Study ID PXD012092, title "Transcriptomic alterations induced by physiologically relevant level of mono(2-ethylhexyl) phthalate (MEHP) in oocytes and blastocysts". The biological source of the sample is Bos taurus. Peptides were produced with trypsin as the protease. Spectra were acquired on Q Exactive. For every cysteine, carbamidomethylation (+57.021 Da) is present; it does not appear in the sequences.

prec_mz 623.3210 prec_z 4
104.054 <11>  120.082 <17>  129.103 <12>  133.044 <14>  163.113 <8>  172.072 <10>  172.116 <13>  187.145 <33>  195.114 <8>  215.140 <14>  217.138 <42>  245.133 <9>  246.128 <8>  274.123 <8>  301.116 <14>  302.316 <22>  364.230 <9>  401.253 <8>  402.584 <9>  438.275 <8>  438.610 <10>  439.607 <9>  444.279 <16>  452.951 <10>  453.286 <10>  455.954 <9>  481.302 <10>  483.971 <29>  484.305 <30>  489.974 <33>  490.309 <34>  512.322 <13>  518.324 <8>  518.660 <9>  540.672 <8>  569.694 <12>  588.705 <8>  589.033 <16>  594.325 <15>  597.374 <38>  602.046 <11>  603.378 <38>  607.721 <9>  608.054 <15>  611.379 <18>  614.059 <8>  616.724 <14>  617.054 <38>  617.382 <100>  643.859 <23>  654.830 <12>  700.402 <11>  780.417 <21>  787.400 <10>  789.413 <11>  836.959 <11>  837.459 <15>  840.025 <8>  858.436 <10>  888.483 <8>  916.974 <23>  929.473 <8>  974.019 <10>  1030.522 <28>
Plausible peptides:
1) MLGNEICLCIVGNKVDLEKER (good, 90%)
Mods: only the fixed ones | Formula: C104H180N30O34S3 | Mass error: +4.4 ppm | Source protein: Ras-related protein Rab-21 (RAB21, Q17R06)
Peak assignments:
- 104.054: M immonium
- 133.044: C(cam) immonium
- 217.138: a2+
- 245.133: b2+
- 594.325: y10++
- 643.859: y11++
- 700.402: y12++
- 780.417: y13++
- 789.413: y6+
- 836.959: y14++
- 837.459: y14++ isotope
- 888.483: y7+
- 916.974: y15++